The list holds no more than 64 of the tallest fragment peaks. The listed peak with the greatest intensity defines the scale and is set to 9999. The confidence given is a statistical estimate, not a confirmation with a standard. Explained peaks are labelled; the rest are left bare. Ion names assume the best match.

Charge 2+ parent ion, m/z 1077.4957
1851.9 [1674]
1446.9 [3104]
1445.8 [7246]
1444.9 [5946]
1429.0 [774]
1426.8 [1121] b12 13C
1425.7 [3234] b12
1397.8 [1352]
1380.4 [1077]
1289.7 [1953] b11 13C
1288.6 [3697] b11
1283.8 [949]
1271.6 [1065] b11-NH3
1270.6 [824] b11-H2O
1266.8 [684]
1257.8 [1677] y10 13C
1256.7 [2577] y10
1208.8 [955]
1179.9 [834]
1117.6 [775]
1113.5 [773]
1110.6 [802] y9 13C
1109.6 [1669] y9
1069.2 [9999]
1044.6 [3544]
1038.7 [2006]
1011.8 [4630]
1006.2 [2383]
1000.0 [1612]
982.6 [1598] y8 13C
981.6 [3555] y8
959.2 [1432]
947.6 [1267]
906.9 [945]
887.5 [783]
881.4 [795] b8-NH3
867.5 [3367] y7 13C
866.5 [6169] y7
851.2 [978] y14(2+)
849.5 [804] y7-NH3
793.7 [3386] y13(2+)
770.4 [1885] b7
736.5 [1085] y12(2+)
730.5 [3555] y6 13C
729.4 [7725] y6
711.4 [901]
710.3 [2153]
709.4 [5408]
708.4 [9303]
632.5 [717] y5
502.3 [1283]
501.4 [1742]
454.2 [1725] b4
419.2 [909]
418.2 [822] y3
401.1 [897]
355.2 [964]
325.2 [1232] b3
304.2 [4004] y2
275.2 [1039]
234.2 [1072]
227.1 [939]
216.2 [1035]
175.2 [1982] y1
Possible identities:
#1 IN(-nh3)NEDNSQFKDHPTLNER - 0.35
#2 INN(-nh3)EDNSQFKDHPTLNER - 0.35
These differ only in where the modification sits.

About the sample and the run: This one is from Homo sapiens. The sample: strain: HEK293T; material: cells; treatment: tandem affinity purification with SFB-TLK1 bait; extract: streptavidin and S-protein affinity purified complexes. Digestion was done with trypsin. Note that the instrument was Orbitrap Fusion Lumos. Fragment tolerance: 0.5 m/z.